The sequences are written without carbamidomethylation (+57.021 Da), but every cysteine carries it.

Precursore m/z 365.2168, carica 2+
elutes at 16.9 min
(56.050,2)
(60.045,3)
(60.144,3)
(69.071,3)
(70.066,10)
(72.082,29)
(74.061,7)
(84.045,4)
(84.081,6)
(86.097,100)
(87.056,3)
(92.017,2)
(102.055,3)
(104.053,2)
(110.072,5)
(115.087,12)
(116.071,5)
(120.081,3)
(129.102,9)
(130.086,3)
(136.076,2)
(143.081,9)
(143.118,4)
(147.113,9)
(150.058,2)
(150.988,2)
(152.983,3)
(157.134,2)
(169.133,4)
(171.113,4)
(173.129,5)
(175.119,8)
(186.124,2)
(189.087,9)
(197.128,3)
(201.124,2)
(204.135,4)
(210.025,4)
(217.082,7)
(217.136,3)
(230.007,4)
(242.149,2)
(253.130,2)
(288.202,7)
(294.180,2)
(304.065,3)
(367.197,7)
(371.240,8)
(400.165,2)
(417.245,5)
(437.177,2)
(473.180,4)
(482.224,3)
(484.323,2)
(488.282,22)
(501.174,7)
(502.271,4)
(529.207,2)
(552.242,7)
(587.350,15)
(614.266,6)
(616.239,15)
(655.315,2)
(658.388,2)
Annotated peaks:
175.119 y1
288.202 y2
417.245 y3
488.282 y4
587.350 y5
294.180 y5^2
658.388 y6
143.081 b2
242.149 b3
115.087 a2
143.118 internal AV-CO
171.113 internal AV
72.082 Imm-V
84.045 Imm-E-H2O
86.097 Imm-L/I
102.055 Imm-E
Interpretation: AAVAELR, firm, 99%
Mods: none
Theoretical neutral mass: 728.4181 Da
Backbone bonds with an ion: 6 of 6
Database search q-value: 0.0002
Order taken from the database: none

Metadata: Digested with trypsin. For these measurements the instrument was Q Exactive Plus.